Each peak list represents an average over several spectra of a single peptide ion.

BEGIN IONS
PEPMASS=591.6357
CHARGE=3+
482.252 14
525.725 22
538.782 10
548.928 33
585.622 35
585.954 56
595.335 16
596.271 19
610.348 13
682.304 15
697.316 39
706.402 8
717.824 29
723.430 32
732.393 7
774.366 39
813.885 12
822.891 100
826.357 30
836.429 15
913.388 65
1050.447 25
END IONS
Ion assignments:
y15++: 822.891
y8: 913.388
prec-NH3+++: 585.954
y14++: 774.366
y6: 697.316
prec-H2O+++: 585.622
y15+++: 548.928
b7: 723.430
y7: 826.357
y13++: 717.824
y9: 1050.447
y9++: 525.725
y5: 596.271
internal-PLAEAI: 595.335
y12++: 682.304
internal-PLAEA: 482.252
b6: 610.348
y15-H2O++: 813.885
b10++: 538.782
b7-NH3: 706.402
Leading candidate: KPLAEAIHSETSGNYR
P(correct): 0.99
Modifications: none
Chemical formula: C76H121N23O26
Theoretical neutral mass: 1771.8853 Da
Explained intensity: 96%

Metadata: The biological source of the sample is Zea mays. MS2 fragmentation method: CID.